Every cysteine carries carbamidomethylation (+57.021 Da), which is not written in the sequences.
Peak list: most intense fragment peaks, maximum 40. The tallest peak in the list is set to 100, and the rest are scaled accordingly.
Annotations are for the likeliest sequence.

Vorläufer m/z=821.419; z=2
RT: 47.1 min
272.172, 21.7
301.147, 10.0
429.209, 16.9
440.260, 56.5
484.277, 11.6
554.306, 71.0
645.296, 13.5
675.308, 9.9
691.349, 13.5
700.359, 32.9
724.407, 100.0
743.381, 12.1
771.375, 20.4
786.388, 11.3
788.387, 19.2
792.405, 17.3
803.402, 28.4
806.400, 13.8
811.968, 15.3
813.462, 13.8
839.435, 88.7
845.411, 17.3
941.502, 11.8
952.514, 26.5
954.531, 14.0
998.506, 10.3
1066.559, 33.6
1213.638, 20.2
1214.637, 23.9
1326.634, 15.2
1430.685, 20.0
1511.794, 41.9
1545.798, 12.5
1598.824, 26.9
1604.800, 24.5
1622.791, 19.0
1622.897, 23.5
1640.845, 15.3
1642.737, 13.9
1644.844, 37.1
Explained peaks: 272.172 (y2 +PR) | 440.260 (y4 +PA) | 554.306 (y5 +N) | 724.407 (y7 +GI) | 839.435 (y8 +D) | 952.514 (y9 +L) | 1066.559 (y10 +N) | 1213.638 (y11 +F) | 1511.794 (y14 +LGQ) | 301.147 (b3 +[+43.0058]-SLG) | 429.209 (b4 +Q) | 803.402 (b7 +FNL) | 691.349 (y13-17^2) | 786.388 (b7-17) | 1214.637 (y11 M+1)
Suggested sequence: [+43.0058]-SLGQFNLDGINPAPR
ID confidence: 80%
Alternative assignments: nothing close
Neutral mass: 1640.823 Da

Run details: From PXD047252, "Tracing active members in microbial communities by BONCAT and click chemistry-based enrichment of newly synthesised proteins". Species in the dataset: Saccharomyces cerevisiae and Escherichia coli str. K-12 substr. W3110. Experimental condition: extract: newly synthesised protein eluate (amino acid-blocked streptavidin beads). The digest was prepared with trypsin. The mass spectrometer was Bruker Daltonics timsTOF series.